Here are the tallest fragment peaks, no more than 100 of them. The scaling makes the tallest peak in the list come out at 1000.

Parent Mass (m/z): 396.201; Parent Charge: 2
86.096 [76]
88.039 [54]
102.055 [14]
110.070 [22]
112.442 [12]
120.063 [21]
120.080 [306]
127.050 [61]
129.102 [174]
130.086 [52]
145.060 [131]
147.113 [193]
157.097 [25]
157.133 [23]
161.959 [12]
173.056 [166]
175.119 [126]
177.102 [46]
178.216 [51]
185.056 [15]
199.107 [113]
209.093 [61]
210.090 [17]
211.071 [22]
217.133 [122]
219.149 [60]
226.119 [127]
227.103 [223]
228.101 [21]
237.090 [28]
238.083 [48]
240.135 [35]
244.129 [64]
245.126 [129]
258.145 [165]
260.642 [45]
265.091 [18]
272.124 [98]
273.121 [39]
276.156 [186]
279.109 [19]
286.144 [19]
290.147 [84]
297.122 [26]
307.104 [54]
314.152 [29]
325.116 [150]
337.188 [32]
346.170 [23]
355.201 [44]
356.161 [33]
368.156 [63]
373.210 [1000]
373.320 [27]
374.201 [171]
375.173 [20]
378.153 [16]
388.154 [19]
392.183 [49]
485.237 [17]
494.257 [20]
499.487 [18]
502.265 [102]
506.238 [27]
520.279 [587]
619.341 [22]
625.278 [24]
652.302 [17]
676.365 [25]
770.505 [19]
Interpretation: DGVFPEK
Assignment confidence: 99%
Modifications: none; Molecular formula: C36H54N8O12; Calculated mass: 790.3861 Da; Bond coverage: 6 of 6; Observed mass: 790.387 Da; Order not fixed by the main ion series: none
Ion assignments:
ion	m/z
a1	88.04
immonium E	102.06
immonium F	120.08
y1-H2O	129.10
y1-NH3	130.09
a2	145.06
y1	147.11
int GV	157.10
b2	173.06
int PE-CO	199.11
int PE-H2O	209.09
int PE	227.10
a3	244.13
y2-H2O	258.15
y4^2+	260.64
b3	272.12
y2	276.16
y3-H2O	355.20
y3	373.21
y4-H2O	502.27
y4	520.28
y5	619.34
y6	676.37

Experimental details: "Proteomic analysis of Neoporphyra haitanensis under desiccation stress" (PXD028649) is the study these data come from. Source species: Pyropia haitanensis. Recorded for this sample: material: thalli; treatment: hydrated (control). Digestion enzyme: trypsin. Instrument: Orbitrap Fusion Lumos, HCD.